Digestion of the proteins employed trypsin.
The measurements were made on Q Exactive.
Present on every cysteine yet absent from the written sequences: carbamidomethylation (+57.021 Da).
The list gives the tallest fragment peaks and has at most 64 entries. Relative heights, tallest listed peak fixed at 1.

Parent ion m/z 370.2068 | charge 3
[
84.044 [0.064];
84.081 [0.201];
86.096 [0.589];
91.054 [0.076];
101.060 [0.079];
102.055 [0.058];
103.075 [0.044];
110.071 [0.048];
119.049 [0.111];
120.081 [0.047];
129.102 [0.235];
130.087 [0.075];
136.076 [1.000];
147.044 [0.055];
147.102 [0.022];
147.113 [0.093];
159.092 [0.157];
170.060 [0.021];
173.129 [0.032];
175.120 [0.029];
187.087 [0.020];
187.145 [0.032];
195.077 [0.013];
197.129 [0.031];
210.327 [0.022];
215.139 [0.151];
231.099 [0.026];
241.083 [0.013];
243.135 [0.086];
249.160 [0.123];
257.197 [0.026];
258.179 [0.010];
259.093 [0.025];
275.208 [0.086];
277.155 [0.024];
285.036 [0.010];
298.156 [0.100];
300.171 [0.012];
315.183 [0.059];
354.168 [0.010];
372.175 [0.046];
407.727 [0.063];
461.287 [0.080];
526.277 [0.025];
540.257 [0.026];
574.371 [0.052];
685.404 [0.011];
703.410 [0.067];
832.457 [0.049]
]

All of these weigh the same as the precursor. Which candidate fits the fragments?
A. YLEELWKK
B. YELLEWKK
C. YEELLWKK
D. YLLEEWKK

Option A. Per candidate, the matched b and y ions number 7 for A, 4 for B, 4 for C and 5 for D.

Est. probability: 0.99
Annotated peaks: y_1 at 147.113; y_2 at 275.208; y_3 at 461.287; y_4 at 574.371; y_5 at 703.410; y_6 at 832.457; b_2 at 277.155; y_1-H2O at 129.102; y_1-NH3 at 130.087; y_2-H2O at 257.197; y_2-NH3 at 258.179; y_5-H2O at 685.404; y_6-H2O²⁺ at 407.727; a_2 at 249.160; int. LE-CO at 215.139; int. EE-CO at 231.099; int. EE-H2O at 241.083; int. LE at 243.135; int. EE at 259.093; int. LW at 300.171; int. WK at 315.183; int. LEE-H2O at 354.168; int. LEE at 372.175; immonium E-H2O at 84.044; immonium K-NH3 at 84.081; immonium L/I at 86.096; immonium E at 102.055; immonium Y at 136.076; immonium W at 159.092